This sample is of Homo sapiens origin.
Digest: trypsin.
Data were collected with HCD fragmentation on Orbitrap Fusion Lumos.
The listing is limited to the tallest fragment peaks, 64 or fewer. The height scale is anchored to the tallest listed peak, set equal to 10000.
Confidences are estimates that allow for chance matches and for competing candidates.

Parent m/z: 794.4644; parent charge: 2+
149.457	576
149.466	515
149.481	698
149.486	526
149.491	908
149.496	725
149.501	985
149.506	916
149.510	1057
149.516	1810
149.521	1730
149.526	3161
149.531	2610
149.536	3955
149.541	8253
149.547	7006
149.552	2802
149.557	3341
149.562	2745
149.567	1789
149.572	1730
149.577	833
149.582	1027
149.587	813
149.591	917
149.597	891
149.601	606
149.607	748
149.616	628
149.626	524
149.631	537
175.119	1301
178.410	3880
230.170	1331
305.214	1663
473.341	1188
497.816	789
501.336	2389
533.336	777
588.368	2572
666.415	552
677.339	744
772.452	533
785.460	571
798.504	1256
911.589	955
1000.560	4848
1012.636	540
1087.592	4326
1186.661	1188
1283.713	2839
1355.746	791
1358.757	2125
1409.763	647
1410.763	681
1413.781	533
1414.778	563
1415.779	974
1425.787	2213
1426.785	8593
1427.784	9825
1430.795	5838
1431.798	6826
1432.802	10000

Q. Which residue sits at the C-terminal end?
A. R (arginine).

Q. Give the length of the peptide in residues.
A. 13 residues.

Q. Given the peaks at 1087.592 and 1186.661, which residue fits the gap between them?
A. The residue matching the gap of 99.069 is valine (V), residue mass 99.068.

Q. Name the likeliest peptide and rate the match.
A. (tmtpro)-PVSPLLTAAGMAR - near certain, 99%

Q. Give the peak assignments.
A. 1000.56 -> y10; 1087.59 -> y11; 588.37 -> b3; 501.34 -> b2; 305.21 -> cleaved tag; 175.12 -> y1; 798.50 -> b5; 473.34 -> a2; 1186.66 -> y12; 911.59 -> b6; 677.34 -> y7; 785.46 -> precursor-H2O²⁺; 1012.64 -> b7

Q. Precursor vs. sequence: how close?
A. +0.2 ppm, based on a calculated m/z of 794.4642.